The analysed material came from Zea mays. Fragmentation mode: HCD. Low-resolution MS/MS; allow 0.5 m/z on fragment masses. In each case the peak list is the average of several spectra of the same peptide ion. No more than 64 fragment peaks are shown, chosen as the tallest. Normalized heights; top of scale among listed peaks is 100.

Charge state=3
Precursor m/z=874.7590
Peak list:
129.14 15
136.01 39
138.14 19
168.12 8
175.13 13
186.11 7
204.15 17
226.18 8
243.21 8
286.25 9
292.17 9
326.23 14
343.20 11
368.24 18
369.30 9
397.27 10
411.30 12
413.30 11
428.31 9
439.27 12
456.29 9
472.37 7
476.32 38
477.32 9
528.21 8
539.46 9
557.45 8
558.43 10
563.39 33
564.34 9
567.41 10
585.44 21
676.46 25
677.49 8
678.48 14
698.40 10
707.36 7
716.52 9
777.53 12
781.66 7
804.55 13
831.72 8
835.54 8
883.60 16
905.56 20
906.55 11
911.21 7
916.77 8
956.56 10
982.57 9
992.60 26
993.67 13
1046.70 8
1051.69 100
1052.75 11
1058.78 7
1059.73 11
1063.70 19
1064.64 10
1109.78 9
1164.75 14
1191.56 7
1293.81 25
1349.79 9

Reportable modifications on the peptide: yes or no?
No, none to report.

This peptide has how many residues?
Length: 24 residues.

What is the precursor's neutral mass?
2621.255 Da, calculated as (m/z − 1.00728) × 3.

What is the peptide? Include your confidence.
FGYAPLDAFYQGTQASTQLSPGFR
Confidence: secure
Close rivals: none in contention

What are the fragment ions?
- 136.01: imm Y
- 175.13: y1
- 368.24: b3
- 411.30: a4
- 439.27: b4
- 476.32: y4
- 477.32: y4 M+1
- 563.39: y5
- 564.34: y5 M+1
- 676.46: y6
- 677.49: y6 M+1
- 707.36: b13-H2O 2+
- 716.52: b13 2+
- 804.55: y7
- 835.54: b8
- 905.56: y8
- 906.55: y8 M+1
- 982.57: b9
- 992.60: y9
- 993.67: y9 M+1
- 1063.70: y10
- 1064.64: y10 M+1
- 1191.56: y11
- 1349.79: y13

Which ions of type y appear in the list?
y1, y4, y5, y6, y7, y8, y9, y10, y11 and y13.

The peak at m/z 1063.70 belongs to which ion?
m/z 1063.70 is assigned as y10, that is, the last 10 residues (ASTQLSPGFR), charge 1+.

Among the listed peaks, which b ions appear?
b3, b4, b8, b9 and b13.